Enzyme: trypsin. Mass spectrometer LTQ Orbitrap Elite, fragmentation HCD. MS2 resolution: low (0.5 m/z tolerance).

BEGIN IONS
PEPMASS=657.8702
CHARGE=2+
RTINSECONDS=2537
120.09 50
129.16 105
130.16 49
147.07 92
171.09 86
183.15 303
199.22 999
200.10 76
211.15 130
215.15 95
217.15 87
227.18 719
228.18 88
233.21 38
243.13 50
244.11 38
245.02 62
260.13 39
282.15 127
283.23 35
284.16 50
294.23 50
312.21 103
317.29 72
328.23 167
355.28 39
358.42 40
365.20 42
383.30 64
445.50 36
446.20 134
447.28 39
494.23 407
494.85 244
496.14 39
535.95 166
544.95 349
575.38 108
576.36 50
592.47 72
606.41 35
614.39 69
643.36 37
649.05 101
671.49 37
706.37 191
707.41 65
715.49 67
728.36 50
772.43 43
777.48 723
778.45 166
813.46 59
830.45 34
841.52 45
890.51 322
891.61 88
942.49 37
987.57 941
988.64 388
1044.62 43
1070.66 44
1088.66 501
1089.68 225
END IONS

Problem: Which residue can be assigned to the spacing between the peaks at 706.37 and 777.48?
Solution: Measured gap 71.11 versus residue mass 71.04: a match to alanine (A).

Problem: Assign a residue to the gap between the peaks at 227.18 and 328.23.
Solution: The peaks are 101.05 apart, matching threonine (T) with residue mass 101.05.

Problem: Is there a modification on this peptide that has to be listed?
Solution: No, nothing to report.

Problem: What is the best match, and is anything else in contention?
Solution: LITPIAMEEGLK
Confidence in the match: 99%

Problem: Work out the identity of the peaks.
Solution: y1-H2O 129.16 | y1 147.07 | a2 199.22 | b2 227.18 | y2-NH3 243.13 | y2 260.13 | y3 317.29 | b3 328.23 | y4 446.20 | y4 13C 447.28 | y9^2+ 494.23 | y10-H2O^2+ 535.95 | y10^2+ 544.95 | y5 575.38 | y5 13C 576.36 | precursor-H2O^2+ 649.05 | y6 706.37 | y6 13C 707.41 | y7 777.48 | y7 13C 778.45 | a8 841.52 | y8 890.51 | y8 13C 891.61 | y9 987.57 | y9 13C 988.64 | y10-H2O 1070.66 | y10 1088.66 | y10 13C 1089.68

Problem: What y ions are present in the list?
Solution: y1, y2, y3, y4, y5, y6, y7, y8, y9 and y10.

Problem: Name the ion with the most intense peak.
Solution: m/z 199.22 corresponds to a2, i.e. the first 2 residues (LI), charge 1+, minus CO.